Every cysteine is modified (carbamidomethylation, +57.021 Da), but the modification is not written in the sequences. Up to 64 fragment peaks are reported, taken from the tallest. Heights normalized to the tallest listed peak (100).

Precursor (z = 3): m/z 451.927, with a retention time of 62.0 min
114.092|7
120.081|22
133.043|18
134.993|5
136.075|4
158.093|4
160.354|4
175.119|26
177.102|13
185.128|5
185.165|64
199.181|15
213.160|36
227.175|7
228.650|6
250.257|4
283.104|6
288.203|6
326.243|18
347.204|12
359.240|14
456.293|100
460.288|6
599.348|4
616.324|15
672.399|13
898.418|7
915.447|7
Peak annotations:
456.293 → y_4
185.165 → a_2
213.160 → b_2
175.119 → y_1
133.043 → imm C(cam)
326.243 → b_3
199.181 → internal-IL-CO
616.324 → y_5
359.240 → y_3
227.175 → internal-IL
898.418 → y_8-NH3
915.447 → y_8
288.203 → y_2
228.650 → y_4 2+
185.128 → internal-LA
158.093 → y_1-NH3
ID: LVILANNCPALR
Match probability: 99%
Also possible: n/a
Modified residues: only the fixed ones
Calculated monoisotopic mass: 1352.7598 Da
Explained intensity: 78%
Cleavages seen: 8 of 11
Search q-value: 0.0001
Observed mass: 1352.759 Da

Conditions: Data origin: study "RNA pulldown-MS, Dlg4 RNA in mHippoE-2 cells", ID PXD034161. The sample derives from Mus musculus. Conditions of this sample: strain: mHippoE-2; material: hippocampal cell line lysate; extract: RNA pulldown, streptavidin-agarose, biotin elution. The peptides result from digestion with trypsin. The peptides were measured on Q Exactive HF.